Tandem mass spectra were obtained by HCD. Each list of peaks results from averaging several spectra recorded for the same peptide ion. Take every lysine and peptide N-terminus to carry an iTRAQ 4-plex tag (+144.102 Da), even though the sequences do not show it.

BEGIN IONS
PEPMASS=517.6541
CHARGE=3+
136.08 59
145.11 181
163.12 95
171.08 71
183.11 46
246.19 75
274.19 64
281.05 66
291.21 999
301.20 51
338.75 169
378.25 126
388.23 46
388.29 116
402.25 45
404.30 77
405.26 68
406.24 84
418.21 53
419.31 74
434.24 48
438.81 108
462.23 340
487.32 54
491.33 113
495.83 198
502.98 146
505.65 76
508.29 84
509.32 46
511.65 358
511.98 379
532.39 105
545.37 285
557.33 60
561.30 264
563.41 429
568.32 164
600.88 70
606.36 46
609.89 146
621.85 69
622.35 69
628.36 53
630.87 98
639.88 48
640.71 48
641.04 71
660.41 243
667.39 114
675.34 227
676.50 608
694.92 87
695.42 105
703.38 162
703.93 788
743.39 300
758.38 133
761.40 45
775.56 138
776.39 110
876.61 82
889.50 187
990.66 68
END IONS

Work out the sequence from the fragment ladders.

The precursor at m/z 517.6541 with charge 3+ has a neutral mass of 1549.940 Da.

y series read C-terminus first; origin at water plus a proton (19.018):
y1 291.21: +272.19 = K(+144.10)
y2 563.41: +272.20 = K(+144.10)
y3 676.50: +113.09 = L/I
y4 775.56: +99.06 = V
y5 876.61: +101.05 = T
y6 990.66: +114.05 = N
Step from the last y ion to MH+: 560.29 = a gap, left open

The b ions, taken from the N-terminus, build up from a proton (1.007):
b(n) 462.23: +461.22 = possibly M + W, after taking off the terminal +144.10 (order not shown)
b(n) 561.30: +99.07 = V
b(n) 675.34: +114.04 = N
b(n) 776.39: +101.05 = T

Combined: <gap 461.22>VNTVLKK. These steps give only the mass of each gap. Leu and Ile weigh the same, so both are written L.

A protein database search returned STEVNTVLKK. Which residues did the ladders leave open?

Gap 461.22 -> (itraq4)-STE (461.224)
Total: 1549.940 Da calculated, 1549.940 Da from the precursor.

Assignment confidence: 0.99
Marked peaks: 145.11 [tag ion] | 274.19 [y1-NH3] | 291.21 [y1] | 338.75 [y3 2+] | 388.29 [y4 2+] | 434.24 [a3] | 438.81 [y5 2+] | 462.23 [b3] | 487.32 [y6-NH3 2+] | 495.83 [y6 2+] | 511.65 [prec-H2O 3+] | 511.98 [prec-NH3 3+] | 545.37 [y7 2+] | 561.30 [b4] | 563.41 [y2] | 600.88 [y8-H2O 2+] | 609.89 [y8 2+] | 630.87 [b9 2+] | 660.41 [y9 2+] | 675.34 [b5] | 676.50 [y3] | 758.38 [b6-H2O] | 775.56 [y4] | 776.39 [b6] | 876.61 [y5] | 990.66 [y6]